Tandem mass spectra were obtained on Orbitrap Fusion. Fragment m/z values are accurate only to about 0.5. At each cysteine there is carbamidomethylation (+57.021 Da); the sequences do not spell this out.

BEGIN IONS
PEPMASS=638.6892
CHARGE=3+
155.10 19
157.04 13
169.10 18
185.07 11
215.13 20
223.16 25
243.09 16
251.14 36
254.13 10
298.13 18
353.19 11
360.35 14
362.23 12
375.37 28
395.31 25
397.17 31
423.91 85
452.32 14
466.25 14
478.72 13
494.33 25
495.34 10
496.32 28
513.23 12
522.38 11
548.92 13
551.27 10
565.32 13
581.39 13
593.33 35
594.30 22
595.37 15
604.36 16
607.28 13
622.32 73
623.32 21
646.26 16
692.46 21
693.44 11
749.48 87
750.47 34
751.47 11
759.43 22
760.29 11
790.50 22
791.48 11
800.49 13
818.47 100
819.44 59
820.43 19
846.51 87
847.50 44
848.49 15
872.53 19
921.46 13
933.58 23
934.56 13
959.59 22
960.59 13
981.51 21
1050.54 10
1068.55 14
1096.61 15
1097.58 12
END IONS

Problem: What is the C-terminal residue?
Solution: Lysine, symbol K.

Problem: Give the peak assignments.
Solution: 155.10 [y1], 254.13 [y2], 353.19 [y3], 452.32 [y4], 581.39 [y5], 749.48 [y7], 375.37 [y7^2], 846.51 [y8], 423.91 [y8^2], 933.58 [y9], 1096.61 [y10], 548.92 [y10^2], 565.32 [b5], 622.32 [b6], 360.35 [b7^2], 818.47 [b8], 981.51 [b9], 1068.55 [b10], 362.23 [b3-NH3], 604.36 [b6-H2O], 800.49 [b8-H2O], 1050.54 [b10-H2O], 790.50 [a8], 623.32 [b6 isotope], 750.47 [y7 isotope], 819.44 [b8 isotope], 847.50 [y8 isotope], 934.56 [y9 isotope], 1097.58 [y10 isotope]

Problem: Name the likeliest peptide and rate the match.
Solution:
* K[Label:13C(6)15N(2)]LEEGGPVYSPPAEVVVK[Label:13C(6)15N(2)] (almost certain, 99%)

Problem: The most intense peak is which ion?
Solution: The identity of the m/z 818.47 peak is b8: the first 8 residues (KLEEGGPV), charge 1+.